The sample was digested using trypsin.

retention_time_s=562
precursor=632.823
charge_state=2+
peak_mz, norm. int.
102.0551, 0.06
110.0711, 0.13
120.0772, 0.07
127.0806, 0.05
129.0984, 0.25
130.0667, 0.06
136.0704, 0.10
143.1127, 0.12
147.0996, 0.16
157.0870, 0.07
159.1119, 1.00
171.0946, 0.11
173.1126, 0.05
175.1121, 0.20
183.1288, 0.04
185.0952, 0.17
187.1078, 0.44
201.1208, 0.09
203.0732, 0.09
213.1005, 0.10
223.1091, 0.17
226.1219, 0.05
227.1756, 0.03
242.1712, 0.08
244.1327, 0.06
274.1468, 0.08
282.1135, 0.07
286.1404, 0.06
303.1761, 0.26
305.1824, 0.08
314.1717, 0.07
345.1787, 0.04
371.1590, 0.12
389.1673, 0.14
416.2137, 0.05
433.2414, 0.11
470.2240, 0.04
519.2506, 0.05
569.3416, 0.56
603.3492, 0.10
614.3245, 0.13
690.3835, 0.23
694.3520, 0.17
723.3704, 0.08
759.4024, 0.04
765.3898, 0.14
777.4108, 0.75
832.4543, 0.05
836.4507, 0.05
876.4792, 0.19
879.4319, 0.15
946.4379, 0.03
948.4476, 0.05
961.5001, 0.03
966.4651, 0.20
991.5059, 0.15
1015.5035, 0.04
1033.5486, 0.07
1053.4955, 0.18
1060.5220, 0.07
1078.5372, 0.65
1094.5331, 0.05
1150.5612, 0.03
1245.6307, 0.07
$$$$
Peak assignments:
305.1824: y3 +SAK
433.2414: y4 +Q
603.3492: y6 +AV
690.3835: y7 +S
777.4108: y8 +S
876.4792: y9 +V
991.5059: y10 +D
1078.5372: y11 +S
187.1078: b2 +SV
389.1673: b4 +SD
201.1208: y2-NH3
416.2137: y4-NH3
759.4024: y8-H2O
1060.5220: y11-H2O
371.1590: b4-H2O
470.2240: b5-H2O
159.1119: a2
345.1787: internal VSSA
Candidate: SVSDVSSAVQSAK (very high, 99%)
Monoisotopic mass: 1263.6307 Da; Explained intensity: 47%; Backbone bonds with an ion: 8 of 12; Precursor neutral mass: 1263.631 Da; Order taken from the database: S1-V2, A8-V9, S11-K13